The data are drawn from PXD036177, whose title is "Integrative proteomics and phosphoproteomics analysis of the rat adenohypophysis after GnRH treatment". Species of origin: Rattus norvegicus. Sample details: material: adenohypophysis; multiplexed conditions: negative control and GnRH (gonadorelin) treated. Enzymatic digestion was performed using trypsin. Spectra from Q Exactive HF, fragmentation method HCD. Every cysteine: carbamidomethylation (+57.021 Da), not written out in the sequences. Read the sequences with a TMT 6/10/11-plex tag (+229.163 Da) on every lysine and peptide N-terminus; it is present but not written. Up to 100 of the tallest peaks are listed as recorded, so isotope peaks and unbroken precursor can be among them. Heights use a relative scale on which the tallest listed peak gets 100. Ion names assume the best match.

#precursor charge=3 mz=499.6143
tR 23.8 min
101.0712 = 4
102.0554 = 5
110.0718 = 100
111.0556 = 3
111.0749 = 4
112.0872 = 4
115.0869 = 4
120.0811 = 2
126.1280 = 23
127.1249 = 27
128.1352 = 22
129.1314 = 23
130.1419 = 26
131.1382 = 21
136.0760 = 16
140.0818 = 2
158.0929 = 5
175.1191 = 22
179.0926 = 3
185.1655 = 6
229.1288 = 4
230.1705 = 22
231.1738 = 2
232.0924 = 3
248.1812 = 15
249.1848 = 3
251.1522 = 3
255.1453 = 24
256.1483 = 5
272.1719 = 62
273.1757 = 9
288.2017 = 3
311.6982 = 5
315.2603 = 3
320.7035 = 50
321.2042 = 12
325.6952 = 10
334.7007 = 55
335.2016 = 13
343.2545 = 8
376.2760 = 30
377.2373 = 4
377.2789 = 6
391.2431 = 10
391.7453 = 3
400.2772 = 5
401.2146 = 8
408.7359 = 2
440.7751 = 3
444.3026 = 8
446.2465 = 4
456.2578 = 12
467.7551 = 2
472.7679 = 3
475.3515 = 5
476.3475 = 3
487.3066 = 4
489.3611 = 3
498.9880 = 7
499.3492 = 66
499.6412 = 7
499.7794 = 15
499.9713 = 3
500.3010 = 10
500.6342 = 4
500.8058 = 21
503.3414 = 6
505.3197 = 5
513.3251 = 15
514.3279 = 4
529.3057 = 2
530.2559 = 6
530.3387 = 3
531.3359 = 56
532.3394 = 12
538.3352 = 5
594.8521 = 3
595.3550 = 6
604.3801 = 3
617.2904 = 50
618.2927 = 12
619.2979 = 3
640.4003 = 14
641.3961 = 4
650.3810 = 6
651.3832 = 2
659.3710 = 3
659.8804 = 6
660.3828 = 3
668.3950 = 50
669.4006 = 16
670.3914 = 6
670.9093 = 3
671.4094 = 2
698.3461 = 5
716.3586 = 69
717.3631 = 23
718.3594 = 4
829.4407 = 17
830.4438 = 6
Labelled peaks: 102.06 immonium E, 110.07 immonium H, 111.07 immonium H 13C, 112.09 immonium R-NH3, 126.13 reporter, 127.12 reporter, 128.14 reporter, 129.13 reporter, 130.14 reporter, 131.14 reporter, 158.09 y1-NH3, 175.12 y1, 230.17 whole tag, 231.17 whole tag 13C, 251.15 internal-HI, 255.15 y2-NH3, 256.15 y2-NH3 13C, 272.17 y2, 273.18 y2 13C, 315.26 a1, 325.70 b4-H2O++, 334.70 b4++, 335.20 b4++ 13C, 343.25 b1, 391.24 b5++, 391.75 b5++ 13C, 401.21 y3, 440.78 b6++, 444.30 b2, 503.34 a3, 513.33 b3-H2O, 514.33 b3-H2O 13C, 530.26 y4, 531.34 b3, 532.34 b3 13C, 617.29 y5, 618.29 y5 13C, 619.30 y5 13C2, 640.40 a4, 650.38 b4-H2O, 651.38 b4-H2O 13C, 668.40 b4, 669.40 b4 13C, 698.35 y6-H2O, 716.36 y6, 717.36 y6 13C, 829.44 y7, 830.44 y7 13C
Candidate: ITSHIVSEEPR (confidence 99%)
Theoretical neutral mass: 1495.8197 Da | Precursor error: +0.9 ppm | Matched intensity: 69% | Backbone bonds with an ion: 10 of 10 | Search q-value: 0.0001 | Observed mass: 1495.821 Da